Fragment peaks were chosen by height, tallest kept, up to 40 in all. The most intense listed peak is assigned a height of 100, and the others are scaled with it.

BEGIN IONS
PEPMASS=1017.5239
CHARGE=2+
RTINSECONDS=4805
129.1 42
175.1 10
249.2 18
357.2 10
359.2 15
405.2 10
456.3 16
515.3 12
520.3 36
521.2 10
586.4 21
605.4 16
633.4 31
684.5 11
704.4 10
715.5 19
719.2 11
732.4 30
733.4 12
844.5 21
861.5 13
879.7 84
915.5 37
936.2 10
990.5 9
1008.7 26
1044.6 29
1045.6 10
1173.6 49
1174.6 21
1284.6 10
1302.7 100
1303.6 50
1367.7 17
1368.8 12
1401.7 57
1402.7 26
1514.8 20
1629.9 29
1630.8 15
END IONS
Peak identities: y1 = 175.1; a2 = 249.2; y3 = 359.2; b3 = 405.2; y5 = 515.3; b4 = 520.3; b4 iso1 = 521.2; y6 = 586.4; a5 = 605.4; b5 = 633.4; a6 = 704.4; y7 or b6-NH3 = 715.5; b6 = 732.4; b6 iso1 = 733.4; y8 or b7-NH3 = 844.5; b7 = 861.5; y16^2 = 879.7; y9 = 915.5; y17^2 = 936.2; b8 = 990.5; precursor-H2O^2 = 1008.7; y10 = 1044.6; y10 iso1 = 1045.6; y11 = 1173.6; y11 iso1 = 1174.6; y12-H2O = 1284.6; y12 = 1302.7; y12 iso1 = 1303.6; y13 = 1401.7; y13 iso1 = 1402.7; y14 = 1514.8; y15 = 1629.9; y15 iso1 = 1630.8
Match: YLKDLVEEEAEEAGVALR 99%
Modified residues: none
Error: +0.8 ppm
Share of listed intensity explained: 88%
Bond coverage: 13 of 17
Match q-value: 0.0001
Source protein: Interleukin-1 receptor-associated kinase 1 (IRAK1, P51617)
Organism: Homo sapiens
Neutral mass: 2033.033 Da
Order not fixed by the main ion series: A10-E12, G14-V15, A16-L17

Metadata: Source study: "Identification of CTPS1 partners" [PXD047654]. The sample derives from Homo sapiens. Sample details: strain: HEK293T; material: cells; extract: GFP-Trap immunoprecipitate, on-bead tryptic digest. The peptides come from proteins digested with trypsin. The measurements used Orbitrap Fusion as the mass spectrometer and HCD for fragmentation. Low-resolution MS/MS; allow 0.5 m/z on fragment masses.